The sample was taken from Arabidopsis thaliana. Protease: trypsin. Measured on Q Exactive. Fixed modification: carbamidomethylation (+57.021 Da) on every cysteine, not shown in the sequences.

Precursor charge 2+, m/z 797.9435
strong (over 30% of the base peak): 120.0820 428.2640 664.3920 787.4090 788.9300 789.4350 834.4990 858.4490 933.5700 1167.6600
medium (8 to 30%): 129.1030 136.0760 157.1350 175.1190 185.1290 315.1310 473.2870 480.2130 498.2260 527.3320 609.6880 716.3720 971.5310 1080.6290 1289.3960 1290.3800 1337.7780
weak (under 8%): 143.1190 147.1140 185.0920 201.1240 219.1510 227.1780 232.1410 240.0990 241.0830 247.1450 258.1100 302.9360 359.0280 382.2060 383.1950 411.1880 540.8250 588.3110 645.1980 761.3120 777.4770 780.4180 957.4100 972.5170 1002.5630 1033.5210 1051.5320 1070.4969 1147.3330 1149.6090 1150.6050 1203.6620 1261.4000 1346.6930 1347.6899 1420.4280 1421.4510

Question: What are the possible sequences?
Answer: QEGLSFVGLHVPVGR (firm)

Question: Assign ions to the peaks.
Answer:
120.08,immonium F
175.12,y1
201.12,int. LS
219.15,int. FV-28
232.14,y2
240.10,b2-18
241.08,b2-17
247.15,int. FV
258.11,b2
315.13,b3
411.19,b4-17
428.26,y4
498.23,b5-17
527.33,y5
540.83,y10^2
664.39,y6
777.48,y7
788.93,parent-18^2
789.44,parent-17^2
834.50,y8
933.57,y9
1051.53,b10-17
1080.63,y10
1149.61,b11-18
1150.61,b11-17
1167.66,y11
1337.78,y13

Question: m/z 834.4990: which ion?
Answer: m/z 834.4990 is assigned as y8, that is, the last 8 residues (GLHVPVGR), charge 1+.

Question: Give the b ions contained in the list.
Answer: b2 and b3.

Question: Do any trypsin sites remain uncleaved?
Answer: No, none.

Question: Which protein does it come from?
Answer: Ferredoxin--nitrite reductase, chloroplastic (NIR1, Q39161), residues 384 to 398 (not unique: other genes encoding it, 5).